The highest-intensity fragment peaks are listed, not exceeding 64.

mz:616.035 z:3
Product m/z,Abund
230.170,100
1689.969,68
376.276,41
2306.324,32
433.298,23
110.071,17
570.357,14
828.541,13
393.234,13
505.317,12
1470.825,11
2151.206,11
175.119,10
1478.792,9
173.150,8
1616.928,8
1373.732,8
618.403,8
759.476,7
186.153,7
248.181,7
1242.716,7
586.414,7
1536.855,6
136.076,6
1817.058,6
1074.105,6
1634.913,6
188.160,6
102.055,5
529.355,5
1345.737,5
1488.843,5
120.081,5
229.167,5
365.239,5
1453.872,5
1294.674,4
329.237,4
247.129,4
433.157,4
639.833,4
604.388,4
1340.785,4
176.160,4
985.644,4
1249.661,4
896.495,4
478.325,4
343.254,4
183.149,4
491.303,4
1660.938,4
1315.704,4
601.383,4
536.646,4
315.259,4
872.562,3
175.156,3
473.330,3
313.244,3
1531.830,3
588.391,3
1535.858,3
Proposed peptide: [+229.1629]-YISK[+229.1629]YELDK[+229.1629]
Match confidence: confident, 99%
Matched intensity: 34%; Backbone bonds with an ion: 6 of 8; Protein match: Complement C3 (C3, P01024); Precursor neutral mass: 1845.083 Da; Residues whose order the peaks leave open: S3-K4, Y5-E6
What each peak is: 102.055 -> imm E; 136.076 -> imm Y; 230.170 -> cleaved tag; 365.239 -> a1; 376.276 -> y1; 393.234 -> b1; 478.325 -> a2; 491.303 -> y2; 604.388 -> y3; 896.495 -> y5; 1242.716 -> b6; 1340.785 -> y7; 1453.872 -> y8; 1470.825 -> b8

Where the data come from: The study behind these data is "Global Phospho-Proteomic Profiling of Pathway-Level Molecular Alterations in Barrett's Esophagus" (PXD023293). Sample source (organism): Homo sapiens. Conditions of this sample: material: esophageal biopsy; multiplexed: Barrett's esophagus, paired adjacent normal and non-Barrett's control biopsies. Proteolysis was carried out with trypsin. Spectrometer: Q Exactive HF-X. The software merged each recognised isotope cluster into one peak at charge 1.